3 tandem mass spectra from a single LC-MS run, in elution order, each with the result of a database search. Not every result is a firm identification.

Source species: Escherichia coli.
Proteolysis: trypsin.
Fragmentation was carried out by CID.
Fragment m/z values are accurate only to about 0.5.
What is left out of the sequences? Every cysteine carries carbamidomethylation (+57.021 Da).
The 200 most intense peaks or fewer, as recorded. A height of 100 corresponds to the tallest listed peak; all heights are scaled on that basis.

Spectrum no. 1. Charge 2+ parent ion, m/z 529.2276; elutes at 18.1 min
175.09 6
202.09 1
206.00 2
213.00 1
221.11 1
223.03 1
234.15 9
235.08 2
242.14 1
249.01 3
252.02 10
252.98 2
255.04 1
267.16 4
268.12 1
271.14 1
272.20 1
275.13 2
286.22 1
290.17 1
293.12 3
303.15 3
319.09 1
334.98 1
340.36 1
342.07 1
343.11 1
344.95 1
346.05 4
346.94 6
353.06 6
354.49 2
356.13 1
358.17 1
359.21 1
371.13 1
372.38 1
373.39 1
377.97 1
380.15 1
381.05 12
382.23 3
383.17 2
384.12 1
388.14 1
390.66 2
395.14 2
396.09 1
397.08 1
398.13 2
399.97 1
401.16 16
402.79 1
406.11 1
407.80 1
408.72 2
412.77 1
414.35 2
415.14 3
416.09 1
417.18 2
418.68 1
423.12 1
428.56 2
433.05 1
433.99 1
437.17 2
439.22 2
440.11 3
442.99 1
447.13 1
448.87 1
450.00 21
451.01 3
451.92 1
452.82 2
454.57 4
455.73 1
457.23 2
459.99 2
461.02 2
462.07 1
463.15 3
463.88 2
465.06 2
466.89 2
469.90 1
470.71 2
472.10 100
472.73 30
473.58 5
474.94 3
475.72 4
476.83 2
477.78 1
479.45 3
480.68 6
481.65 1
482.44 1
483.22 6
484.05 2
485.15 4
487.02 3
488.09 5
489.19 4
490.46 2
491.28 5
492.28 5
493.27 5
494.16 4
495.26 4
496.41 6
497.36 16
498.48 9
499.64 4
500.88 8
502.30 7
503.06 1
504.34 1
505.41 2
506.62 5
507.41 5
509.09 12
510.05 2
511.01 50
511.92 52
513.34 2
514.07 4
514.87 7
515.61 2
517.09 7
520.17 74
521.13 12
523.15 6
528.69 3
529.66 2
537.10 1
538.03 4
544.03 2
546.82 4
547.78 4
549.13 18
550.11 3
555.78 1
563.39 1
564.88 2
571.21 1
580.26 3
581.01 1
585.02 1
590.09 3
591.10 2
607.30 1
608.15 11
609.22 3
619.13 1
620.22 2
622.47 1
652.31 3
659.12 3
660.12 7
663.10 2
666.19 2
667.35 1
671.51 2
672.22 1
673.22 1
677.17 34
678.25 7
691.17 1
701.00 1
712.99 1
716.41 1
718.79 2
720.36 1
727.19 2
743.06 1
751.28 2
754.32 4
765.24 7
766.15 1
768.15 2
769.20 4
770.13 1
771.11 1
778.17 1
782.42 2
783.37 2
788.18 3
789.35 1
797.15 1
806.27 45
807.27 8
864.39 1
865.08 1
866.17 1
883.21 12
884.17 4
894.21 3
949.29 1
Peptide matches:
* GGHEQVCDR	confident, 99%
Mods: only the fixed ones | Protein's organism: Escherichia coli
Fragment annotation: 175.09 y1; 450.00 y3; 549.13 y4; 677.17 y5; 806.27 y6; 472.10 y7(2+); 252.02 b3; 381.05 b4; 509.09 b5; 608.15 b6; 883.21 b8; 660.12 y5-NH3; 788.18 y6-H2O; 520.17 parent-H2O(2+); 382.23 b4 13C; 451.01 y3 13C; 510.05 b5 13C; 550.11 y4 13C; 609.22 b6 13C; 678.25 y5 13C; 789.35 y6-H2O 13C; 807.27 y6 13C; 884.17 b8 13C

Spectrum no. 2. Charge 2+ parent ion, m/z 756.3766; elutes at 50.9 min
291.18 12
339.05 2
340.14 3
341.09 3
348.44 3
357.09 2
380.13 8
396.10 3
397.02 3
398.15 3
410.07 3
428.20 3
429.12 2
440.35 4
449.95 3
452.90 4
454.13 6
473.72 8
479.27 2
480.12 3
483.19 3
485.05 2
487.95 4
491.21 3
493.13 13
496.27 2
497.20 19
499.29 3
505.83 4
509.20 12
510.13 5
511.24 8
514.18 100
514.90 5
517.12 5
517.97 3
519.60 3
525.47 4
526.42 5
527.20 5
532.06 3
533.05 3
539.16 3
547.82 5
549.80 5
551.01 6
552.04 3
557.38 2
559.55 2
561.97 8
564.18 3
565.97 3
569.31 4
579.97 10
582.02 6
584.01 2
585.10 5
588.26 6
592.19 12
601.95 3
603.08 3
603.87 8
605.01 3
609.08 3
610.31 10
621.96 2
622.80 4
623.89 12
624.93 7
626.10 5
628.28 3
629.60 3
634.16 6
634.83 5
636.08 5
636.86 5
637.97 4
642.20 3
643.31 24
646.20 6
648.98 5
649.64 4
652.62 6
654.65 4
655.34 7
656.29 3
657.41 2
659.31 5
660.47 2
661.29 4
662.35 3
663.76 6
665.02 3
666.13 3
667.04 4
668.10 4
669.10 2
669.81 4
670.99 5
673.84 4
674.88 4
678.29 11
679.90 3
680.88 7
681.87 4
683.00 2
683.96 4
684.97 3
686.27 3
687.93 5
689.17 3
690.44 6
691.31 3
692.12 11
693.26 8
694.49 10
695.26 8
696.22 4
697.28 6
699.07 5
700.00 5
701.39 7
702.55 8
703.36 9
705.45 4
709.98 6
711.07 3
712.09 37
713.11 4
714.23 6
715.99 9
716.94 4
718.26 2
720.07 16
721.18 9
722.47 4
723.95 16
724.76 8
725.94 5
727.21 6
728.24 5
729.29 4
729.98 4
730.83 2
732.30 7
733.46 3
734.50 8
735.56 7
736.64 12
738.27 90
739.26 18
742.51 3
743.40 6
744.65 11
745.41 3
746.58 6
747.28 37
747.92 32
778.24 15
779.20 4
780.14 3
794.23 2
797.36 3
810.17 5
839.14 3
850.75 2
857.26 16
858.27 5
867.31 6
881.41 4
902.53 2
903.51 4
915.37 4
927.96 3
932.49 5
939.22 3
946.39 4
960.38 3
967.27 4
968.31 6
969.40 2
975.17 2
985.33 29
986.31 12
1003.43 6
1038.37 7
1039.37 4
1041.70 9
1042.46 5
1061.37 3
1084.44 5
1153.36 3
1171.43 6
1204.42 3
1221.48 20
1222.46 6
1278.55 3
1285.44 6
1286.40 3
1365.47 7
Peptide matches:
* LINSVQNYAW(+31.99)GSK	probable, 90%
Mods: dioxidation on W10 | Protein's organism: Escherichia coli
Fragment annotation: 291.18 y3; 857.26 y7; 985.33 y8; 493.13 y8(2+); 1084.44 y9; 1171.43 y10; 1285.44 y11; 643.31 y11(2+); 341.09 b3; 428.20 b4; 527.20 b5; 655.34 b6; 932.49 b8; 1003.43 b9; 1221.48 b10; 1278.55 b11; 1365.47 b12; 915.37 b8-NH3; 509.20 b5-H2O or y4; 747.28 parent-H2O(2+); 656.29 b6 13C; 858.27 y7 13C; 986.31 y8 13C; 1222.46 b10 13C; 1286.40 y11 13C

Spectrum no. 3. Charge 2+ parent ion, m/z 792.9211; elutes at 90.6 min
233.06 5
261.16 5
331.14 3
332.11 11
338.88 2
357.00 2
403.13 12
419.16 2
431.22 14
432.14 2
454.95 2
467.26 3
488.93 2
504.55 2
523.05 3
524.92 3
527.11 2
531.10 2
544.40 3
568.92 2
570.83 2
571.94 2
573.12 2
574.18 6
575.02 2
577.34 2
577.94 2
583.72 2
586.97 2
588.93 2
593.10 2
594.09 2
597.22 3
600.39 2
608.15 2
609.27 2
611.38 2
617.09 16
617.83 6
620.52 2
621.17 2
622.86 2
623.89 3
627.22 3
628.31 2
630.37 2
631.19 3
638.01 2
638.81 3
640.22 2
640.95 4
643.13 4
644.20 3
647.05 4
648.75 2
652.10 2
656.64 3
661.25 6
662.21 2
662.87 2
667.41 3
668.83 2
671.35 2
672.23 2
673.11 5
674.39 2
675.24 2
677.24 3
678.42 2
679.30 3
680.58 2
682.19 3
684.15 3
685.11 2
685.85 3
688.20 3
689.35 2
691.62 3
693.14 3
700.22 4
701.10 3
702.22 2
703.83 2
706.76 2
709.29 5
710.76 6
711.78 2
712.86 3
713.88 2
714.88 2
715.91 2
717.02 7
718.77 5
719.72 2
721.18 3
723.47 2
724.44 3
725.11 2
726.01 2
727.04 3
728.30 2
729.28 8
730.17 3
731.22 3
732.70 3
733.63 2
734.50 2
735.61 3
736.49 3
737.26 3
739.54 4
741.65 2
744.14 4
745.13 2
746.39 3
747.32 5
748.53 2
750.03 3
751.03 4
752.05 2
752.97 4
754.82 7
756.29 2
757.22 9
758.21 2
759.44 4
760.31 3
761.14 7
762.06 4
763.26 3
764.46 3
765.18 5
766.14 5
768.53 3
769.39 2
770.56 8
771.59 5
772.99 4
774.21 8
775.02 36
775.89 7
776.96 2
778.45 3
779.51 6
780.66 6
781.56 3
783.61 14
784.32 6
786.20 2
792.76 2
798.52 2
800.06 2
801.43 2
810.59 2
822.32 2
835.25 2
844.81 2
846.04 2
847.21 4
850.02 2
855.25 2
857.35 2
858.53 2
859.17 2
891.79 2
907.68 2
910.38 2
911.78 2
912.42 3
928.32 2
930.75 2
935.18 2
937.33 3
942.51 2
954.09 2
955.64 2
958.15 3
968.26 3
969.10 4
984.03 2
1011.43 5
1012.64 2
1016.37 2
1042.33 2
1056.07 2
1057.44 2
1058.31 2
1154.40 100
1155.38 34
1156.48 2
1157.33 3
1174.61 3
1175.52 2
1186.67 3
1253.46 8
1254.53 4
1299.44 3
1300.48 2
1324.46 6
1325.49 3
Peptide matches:
* FLAVPAEALVYTM(+31.99)K	possible, 40%
Fragment annotation: 574.18 y4; 786.20 y6; 857.35 y7; 1057.44 y9; 1154.40 y10; 1253.46 y11; 261.16 b2; 332.11 b3; 431.22 b4; 728.30 b7; 912.42 b9; 1011.43 b10; 1174.61 b11; 233.06 a2; 403.13 a4; 783.61 parent-H2O(2+); 432.14 b4 13C; 575.02 y4 13C; 1155.38 y10 13C; 1175.52 b11 13C; 1254.53 y11 13C